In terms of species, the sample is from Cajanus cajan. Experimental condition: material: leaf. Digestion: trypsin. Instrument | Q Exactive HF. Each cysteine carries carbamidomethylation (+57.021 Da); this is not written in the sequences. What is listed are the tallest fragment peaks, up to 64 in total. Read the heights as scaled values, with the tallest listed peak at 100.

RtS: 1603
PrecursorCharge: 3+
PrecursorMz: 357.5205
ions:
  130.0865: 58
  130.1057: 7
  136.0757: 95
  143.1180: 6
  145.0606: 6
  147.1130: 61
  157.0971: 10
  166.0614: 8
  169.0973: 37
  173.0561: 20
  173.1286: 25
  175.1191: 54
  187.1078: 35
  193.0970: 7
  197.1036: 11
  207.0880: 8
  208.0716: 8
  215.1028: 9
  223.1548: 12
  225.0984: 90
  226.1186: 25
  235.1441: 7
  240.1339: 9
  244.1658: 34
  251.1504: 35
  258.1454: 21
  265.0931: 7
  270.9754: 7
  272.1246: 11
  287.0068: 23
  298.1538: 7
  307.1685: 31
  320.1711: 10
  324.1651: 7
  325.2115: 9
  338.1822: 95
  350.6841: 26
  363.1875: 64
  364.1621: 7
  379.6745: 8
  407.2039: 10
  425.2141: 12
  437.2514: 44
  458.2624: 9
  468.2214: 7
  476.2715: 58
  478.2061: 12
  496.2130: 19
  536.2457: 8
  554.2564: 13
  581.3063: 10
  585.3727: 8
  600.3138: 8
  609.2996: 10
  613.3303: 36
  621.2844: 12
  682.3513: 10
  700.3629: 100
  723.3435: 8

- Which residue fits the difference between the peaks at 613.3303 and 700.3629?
  Gap of 87.0326 observed, consistent with residue mass 87.0320 for serine (S).

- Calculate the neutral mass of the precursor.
  Mass (neutral) 1069.540 Da, computed as (m/z − 1.00728) × 3.

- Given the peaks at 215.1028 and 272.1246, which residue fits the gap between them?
  The step is 57.0218; glycine (G) has residue mass 57.0215 and matches it.

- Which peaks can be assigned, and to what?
  y1-17 at 130.0865, y1 at 147.1130, a2 at 187.1078, b2 at 215.1028, y2-18 at 258.1454, b3 at 272.1246, y5(2+) at 307.1685, SHL-18 internal at 320.1711, VSH internal at 324.1651, SHL internal at 338.1822, y6(2+) at 350.6841, y3 at 363.1875, SHLS internal at 425.2141, VSHL internal at 437.2514, y4-18 at 458.2624, y4 at 476.2715, y5 at 613.3303, y6-18 at 682.3513, y6 at 700.3629

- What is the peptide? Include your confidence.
  VDGVSHLSEK (0.99)

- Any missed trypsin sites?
  None were missed.

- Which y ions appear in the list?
  y1, y3, y4, y5 and y6.